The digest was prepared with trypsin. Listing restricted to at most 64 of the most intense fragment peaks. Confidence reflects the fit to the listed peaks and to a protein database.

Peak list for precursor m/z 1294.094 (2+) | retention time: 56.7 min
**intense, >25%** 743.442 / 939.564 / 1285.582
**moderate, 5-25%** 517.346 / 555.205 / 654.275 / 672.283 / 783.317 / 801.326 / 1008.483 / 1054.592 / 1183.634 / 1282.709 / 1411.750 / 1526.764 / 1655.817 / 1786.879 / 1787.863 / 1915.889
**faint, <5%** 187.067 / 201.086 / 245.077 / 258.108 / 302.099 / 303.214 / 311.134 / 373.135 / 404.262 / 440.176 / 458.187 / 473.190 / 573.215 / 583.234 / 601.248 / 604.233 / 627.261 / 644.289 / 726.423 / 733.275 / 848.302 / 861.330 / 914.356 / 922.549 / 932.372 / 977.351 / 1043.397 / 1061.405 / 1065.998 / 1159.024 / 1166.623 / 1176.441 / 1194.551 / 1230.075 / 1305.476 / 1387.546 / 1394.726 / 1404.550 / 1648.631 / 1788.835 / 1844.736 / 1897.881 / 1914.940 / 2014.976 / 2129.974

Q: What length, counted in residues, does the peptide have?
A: 23 residues.

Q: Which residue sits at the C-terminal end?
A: R, arginine.

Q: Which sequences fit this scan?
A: EAAGEDVEMEDEVEDPVPELTKR, confident

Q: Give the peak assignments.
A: 201.086 [b2], 245.077 [internal ED], 258.108 [internal AGE], 302.099 [internal GED], 303.214 [y2], 311.134 [b4-H2O], 373.135 [internal AGED], 404.262 [y3], 440.176 [b5-H2O], 458.187 [b5], 473.190 [internal EDVE], 517.346 [y4], 555.205 [b6-H2O], 573.215 [b6], 644.289 [a7], 654.275 [b7-H2O], 672.283 [b7], 726.423 [y6-NH3], 743.442 [y6], 783.317 [b8-H2O], 801.326 [b8], 914.356 [b9-H2O], 922.549 [y8-NH3], 932.372 [b9], 939.564 [y8], 1043.397 [b10-H2O], 1054.592 [y9], 1061.405 [b10], 1166.623 [y10-NH3], 1176.441 [b11], 1183.634 [y10], 1282.709 [y11], 1285.582 [precursor-NH3++], 1305.476 [b12], 1394.726 [y12-NH3], 1404.550 [b13], 1411.750 [y12], 1526.764 [y13], 1648.631 [b15], 1655.817 [y14], 1786.879 [y15], 1844.736 [b17], 1897.881 [y16-H2O], 1915.889 [y16], 2014.976 [y17], 2129.974 [y18]